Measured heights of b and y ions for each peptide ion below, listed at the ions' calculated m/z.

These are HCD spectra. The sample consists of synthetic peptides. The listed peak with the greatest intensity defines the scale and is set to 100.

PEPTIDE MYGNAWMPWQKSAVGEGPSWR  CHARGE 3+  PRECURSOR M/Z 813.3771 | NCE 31
(175.119 18) <y1+>,
(295.111 27) <b2+>,
(352.133 17) <b3+>,
(361.198 6) <y2+>,
(466.175 7) <b4+>,
(523.257 4) <y10++>,
(537.213 18) <b5+>,
(545.283 17) <y4+>,
(587.304 9) <y11++>,
(602.305 63) <y5+>,
(651.333 7) <y12++>,
(723.292 8) <b6+>,
(731.347 16) <y6+>,
(744.373 13) <y13++>,
(788.369 96) <y7+>,
(792.900 100) <y14++>,
(854.332 4) <b7+>,
(858.420 36) <y15++>,
(887.437 56) <y8+>,
(951.459 9) <y16++>,
(958.474 34) <y9+>,
(986.978 11) <y17++>,
(1045.506 89) <y10+>,
(1072.510 25) <y19++>,
(1154.042 5) <y20++>,
(1173.601 47) <y11+>,
(1301.660 32) <y12+>,
(1487.739 9) <y13+>,
(1584.792 52) <y14+>,
(1715.832 5) <y15+>

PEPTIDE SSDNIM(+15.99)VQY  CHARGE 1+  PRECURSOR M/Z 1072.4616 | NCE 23
(310.140 9) <y2+>,
(404.141 4) <b4+>,
(409.208 3) <y3+>,
(517.225 20) <b5+>,
(556.244 47) <y4+>,
(664.261 57) <b6+>,
(669.328 6) <y5+>,
(763.329 100) <b7+>,
(783.371 2) <y6+>,
(891.388 61) <b8+>,
(898.398 2) <y7+>,
(985.430 1) <y8+>

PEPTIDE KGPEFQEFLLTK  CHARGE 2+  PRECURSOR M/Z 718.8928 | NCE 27
(147.113 36) <y1+>,
(186.124 6) <b2+>,
(248.160 100) <y2+>,
(361.245 35) <y3+>,
(412.219 7) <b4+>,
(474.329 11) <y4+>,
(482.232 11) <b8++>,
(538.774 12) <b9++>,
(559.287 8) <b5+>,
(595.316 4) <b10++>,
(621.397 16) <y5+>,
(626.335 60) <y10++>,
(645.840 17) <b11++>,
(654.845 26) <y11++>,
(687.346 7) <b6+>,
(750.440 11) <y6+>,
(816.389 22) <b7+>,
(878.498 10) <y7+>,
(963.457 33) <b8+>,
(1025.567 24) <y8+>,
(1076.541 64) <b9+>,
(1154.609 7) <y9+>,
(1189.625 69) <b10+>,
(1251.662 12) <y10+>,
(1290.673 28) <b11+>,
(1308.683 50) <y11+>

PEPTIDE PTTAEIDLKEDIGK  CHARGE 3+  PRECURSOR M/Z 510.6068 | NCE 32
(147.113 40) <y1+>,
(199.108 51) <b2+>,
(204.134 70) <y2+>,
(300.155 11) <b3+>,
(317.218 93) <y3+>,
(345.195 21) <y6++>,
(371.193 12) <b4+>,
(401.737 100) <y7++>,
(432.245 21) <y4+>,
(459.251 15) <y8++>,
(500.235 49) <b5+>,
(515.793 34) <y9++>,
(561.288 78) <y5+>,
(580.314 31) <y10++>,
(607.301 25) <b11++>,
(613.319 15) <b6+>,
(615.832 53) <y11++>,
(666.356 94) <y12++>,
(689.383 63) <y6+>,
(716.880 95) <y13++>,
(728.346 46) <b7+>,
(802.467 31) <y7+>,
(917.494 66) <y8+>,
(1030.578 34) <y9+>,
(1159.620 22) <y10+>,
(1230.658 21) <y11+>

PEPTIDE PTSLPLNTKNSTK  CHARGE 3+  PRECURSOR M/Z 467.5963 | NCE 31
(147.113 14) <y1+>,
(199.108 14) <b2+>,
(248.160 2) <y2+>,
(286.140 6) <b3+>,
(335.193 4) <y3+>,
(396.714 4) <y7++>,
(399.224 27) <b4+>,
(449.235 13) <y4+>,
(453.256 7) <y8++>,
(496.277 12) <b5+>,
(501.783 100) <y9++>,
(558.325 11) <y10++>,
(577.330 10) <y5+>,
(601.841 9) <y11++>,
(609.361 4) <b6+>,
(652.364 12) <y12++>,
(678.378 18) <y6+>,
(792.421 34) <y7+>,
(905.505 14) <y8+>,
(1002.558 52) <y9+>

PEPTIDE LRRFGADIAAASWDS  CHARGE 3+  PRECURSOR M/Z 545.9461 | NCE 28
(106.050 20) <y1+>,
(221.077 25) <y2+>,
(407.156 2) <y3+>,
(408.727 16) <b7++>,
(465.269 2) <b8++>,
(500.788 8) <b9++>,
(536.307 28) <b10++>,
(571.825 59) <b11++>,
(615.341 100) <b12++>,
(708.381 35) <b13++>,
(765.894 44) <b14++>,
(816.448 3) <b7+>

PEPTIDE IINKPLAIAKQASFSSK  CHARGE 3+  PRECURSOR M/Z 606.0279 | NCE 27
(147.113 9) <y1+>,
(227.175 20) <b2+>,
(234.145 7) <y2+>,
(321.177 5) <y3+>,
(341.218 7) <b3+>,
(375.747 1) <b7++>,
(377.690 3) <y7++>,
(432.289 1) <b8++>,
(441.738 8) <y8++>,
(467.808 1) <b9++>,
(468.245 4) <y4+>,
(469.313 2) <b4+>,
(477.256 8) <y9++>,
(533.798 2) <y10++>,
(555.277 5) <y5+>,
(569.317 3) <y11++>,
(595.885 7) <b11++>,
(625.859 2) <y12++>,
(626.314 14) <y6+>,
(631.403 3) <b12++>,
(674.385 72) <y13++>,
(679.450 2) <b6+>,
(738.433 21) <y14++>,
(748.453 1) <b14++>,
(750.487 11) <b7+>,
(754.373 24) <y7+>,
(791.969 2) <b15++>,
(795.454 100) <y15++>,
(835.485 1) <b16++>,
(851.996 14) <y16++>,
(863.571 9) <b8+>,
(882.468 11) <y8+>,
(934.608 9) <b9+>,
(953.505 11) <y9+>,
(1062.703 3) <b10+>,
(1066.589 2) <y10+>,
(1137.626 1) <y11+>,
(1347.763 7) <y13+>

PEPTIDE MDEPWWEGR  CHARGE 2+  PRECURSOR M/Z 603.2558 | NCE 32
(175.119 4) <y1+>,
(232.140 26) <y2+>,
(247.075 68) <b2+>,
(274.135 1) <y4++>,
(361.183 24) <y3+>,
(367.174 3) <y5++>,
(376.117 15) <b3+>,
(415.701 45) <y6++>,
(473.170 2) <b4+>,
(480.222 1) <y7++>,
(547.262 49) <y4+>,
(659.249 1) <b5+>,
(733.342 31) <y5+>,
(830.394 100) <y6+>,
(845.329 1) <b6+>,
(959.437 15) <y7+>,
(1074.464 20) <y8+>

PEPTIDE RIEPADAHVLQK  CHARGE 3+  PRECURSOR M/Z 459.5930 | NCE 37
(147.113 18) <y1+>,
(200.121 2) <b3++>,
(244.166 1) <y4++>,
(248.648 2) <b4++>,
(270.192 10) <b2+>,
(275.171 9) <y2+>,
(284.166 1) <b5++>,
(312.695 14) <y5++>,
(341.680 1) <b6++>,
(348.214 7) <y6++>,
(377.198 1) <b7++>,
(388.255 14) <y3+>,
(399.235 69) <b3+>,
(405.727 1) <y7++>,
(441.246 1) <y8++>,
(445.728 80) <b8++>,
(487.324 14) <y4+>,
(489.772 1) <y9++>,
(495.262 14) <b9++>,
(496.288 6) <b4+>,
(551.804 2) <b10++>,
(567.325 10) <b5+>,
(615.833 1) <b11++>,
(624.383 5) <y5+>,
(682.352 100) <b6+>,
(695.420 2) <y6+>,
(753.389 84) <b7+>,
(810.447 2) <y7+>,
(881.484 1) <y8+>,
(890.448 7) <b8+>,
(978.537 1) <y9+>,
(989.516 1) <b9+>

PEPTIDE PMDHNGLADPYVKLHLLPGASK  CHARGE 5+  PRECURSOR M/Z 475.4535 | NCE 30
(147.113 18) <y1+>,
(230.132 26) <y5++>,
(234.145 16) <y2+>,
(298.118 3) <b5++>,
(305.182 4) <y3+>,
(326.629 12) <b6++>,
(344.127 3) <b3+>,
(362.203 23) <y4+>,
(383.171 10) <b7++>,
(411.745 5) <y8++>,
(418.690 8) <b8++>,
(459.256 100) <y5+>,
(474.954 30) <y13+++>,
(481.186 5) <b4+>,
(524.729 4) <b10++>,
(532.335 4) <y10++>,
(563.612 8) <b15+++>,
(572.340 10) <y6+>,
(581.869 8) <y11++>,
(652.251 5) <b6+>,
(663.401 10) <y12++>,
(711.927 8) <y13++>,
(765.335 5) <b7+>,
(822.483 3) <y8+>,
(844.914 8) <b15++>,
(935.567 4) <y9+>,
(951.399 21) <b9+>

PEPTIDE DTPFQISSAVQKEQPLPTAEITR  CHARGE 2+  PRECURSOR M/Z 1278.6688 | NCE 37
(175.119 23) <y1+>,
(217.082 5) <b2+>,
(276.167 8) <y2+>,
(314.135 12) <b3+>,
(389.251 23) <y3+>,
(461.203 18) <b4+>,
(518.293 11) <y4+>,
(589.262 15) <b5+>,
(690.378 6) <y6+>,
(702.346 12) <b6+>,
(787.431 92) <y7+>,
(900.515 8) <y8+>,
(928.000 4) <y17++>,
(947.447 4) <b9+>,
(997.568 100) <y9+>,
(1125.626 40) <y10+>,
(1254.669 34) <y11+>,
(1382.764 34) <y12+>,
(1510.822 36) <y13+>,
(1609.891 21) <y14+>,
(1680.928 12) <y15+>,
(1767.960 12) <y16+>,
(1854.992 24) <y17+>,
(1968.076 7) <y18+>

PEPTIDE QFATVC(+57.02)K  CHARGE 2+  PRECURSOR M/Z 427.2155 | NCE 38
(147.113 43) <y1+>,
(276.134 12) <b2+>,
(307.143 100) <y2+>,
(406.212 26) <y3+>,
(507.260 31) <y4+>,
(578.297 37) <y5+>

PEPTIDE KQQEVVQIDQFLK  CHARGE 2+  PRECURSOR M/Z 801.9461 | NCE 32
(147.113 59) <y1+>,
(257.161 41) <b2+>,
(260.197 61) <y2+>,
(356.703 6) <b6++>,
(385.219 27) <b3+>,
(407.265 47) <y3+>,
(420.732 14) <b7++>,
(446.250 1) <y7++>,
(477.274 12) <b8++>,
(514.262 24) <b4+>,
(534.788 10) <b9++>,
(535.324 67) <y4+>,
(598.817 7) <b10++>,
(613.330 55) <b5+>,
(650.351 72) <y5+>,
(672.351 15) <b11++>,
(712.399 56) <b6+>,
(728.893 35) <b12++>,
(737.899 4) <y12++>,
(763.435 51) <y6+>,
(840.457 42) <b7+>,
(891.493 71) <y7+>,
(953.541 24) <b8+>,
(990.562 100) <y8+>,
(1068.568 37) <b9+>,
(1089.630 53) <y9+>,
(1196.627 30) <b10+>,
(1218.673 53) <y10+>,
(1343.695 18) <b11+>,
(1346.731 69) <y11+>,
(1456.779 11) <b12+>,
(1474.790 18) <y12+>

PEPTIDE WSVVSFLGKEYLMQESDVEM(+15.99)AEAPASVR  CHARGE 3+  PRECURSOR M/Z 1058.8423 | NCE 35
(175.119 30) <y1+>,
(274.119 26) <b2+>,
(274.187 8) <y2+>,
(361.219 13) <y3+>,
(373.187 23) <b3+>,
(472.255 6) <b4+>,
(529.309 100) <y5+>,
(559.287 4) <b5+>,
(600.346 73) <y6+>,
(729.389 43) <y7+>,
(800.426 44) <y8+>,
(947.461 23) <y9+>,
(1076.504 26) <y10+>,
(1133.599 8) <b10+>,
(1175.573 15) <y11+>,
(1290.599 6) <y12+>,
(1296.662 13) <b11+>,
(1377.631 9) <y13+>,
(1409.746 8) <b12+>